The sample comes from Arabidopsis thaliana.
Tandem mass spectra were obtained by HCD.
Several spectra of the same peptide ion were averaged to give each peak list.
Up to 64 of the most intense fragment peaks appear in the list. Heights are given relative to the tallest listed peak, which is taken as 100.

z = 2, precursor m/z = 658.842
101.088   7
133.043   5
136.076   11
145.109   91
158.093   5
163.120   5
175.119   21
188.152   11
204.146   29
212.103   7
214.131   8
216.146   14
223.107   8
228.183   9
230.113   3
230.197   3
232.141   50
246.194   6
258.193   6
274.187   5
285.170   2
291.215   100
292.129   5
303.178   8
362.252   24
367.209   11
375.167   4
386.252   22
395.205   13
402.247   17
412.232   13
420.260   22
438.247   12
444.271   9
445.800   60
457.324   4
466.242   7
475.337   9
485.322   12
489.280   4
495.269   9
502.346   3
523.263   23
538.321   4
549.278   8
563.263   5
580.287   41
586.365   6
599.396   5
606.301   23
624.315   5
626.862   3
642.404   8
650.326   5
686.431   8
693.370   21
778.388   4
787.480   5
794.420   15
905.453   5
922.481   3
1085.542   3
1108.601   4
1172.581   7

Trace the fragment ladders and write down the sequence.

The neutral mass of the precursor (m/z 658.842, 2+) is 1315.669 Da.

For the y series, read from the C-terminus and start from water plus a proton (19.018):
y1 291.215: +272.197 = K(+144.10)
y2 420.260: +129.045 = E
y? 580.287: +160.027 = perhaps C + G (order unknown)
y? 693.370: +113.083 = L/I
y? 794.420: +101.050 = T
y? 922.481: +128.061 = Q
y? 1085.542: +163.061 = Y
The whole peptide (MH+) lies 231.13 above the last y ion, matching S with the terminal +144.10

b series read N-terminus first; origin at a proton (1.007):
b1 232.141: +231.134 = S with the terminal +144.10
b2 395.205: +163.064 = Y
b3 523.263: +128.058 = Q
b4 624.315: +101.052 = T

Reading, N- to C-terminus: (itraq4)-SYQTL{160.027}EK(itraq4) (unresolved stretches are given as masses). Mass does not tell L from I, so L stands for either.

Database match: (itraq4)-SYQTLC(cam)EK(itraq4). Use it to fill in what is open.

160.027 = C(cam) (calculated 160.031)
The whole peptide comes to 1315.669 Da, against 1315.669 measured.

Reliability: 0.99
Annotated peaks:
- 291.215: y1
- 420.260: y2
- 580.287: y3
- 693.370: y4
- 794.420: y5
- 922.481: y6
- 1085.542: y7
- 232.141: b1
- 395.205: b2
- 523.263: b3
- 624.315: b4
- 274.187: y1-NH3
- 402.247: y2-H2O
- 563.263: y3-NH3
- 905.453: y6-NH3
- 606.301: b4-H2O
- 204.146: a1
- 367.209: a2
- 495.269: a3
- 650.326: precursor-NH3^2
- 212.103: int QT-H2O
- 230.113: int QT
- 292.129: int YQ
- 375.167: int TLC(cam)
- 133.043: C(cam) immonium
- 136.076: Y immonium
- 145.109: whole tag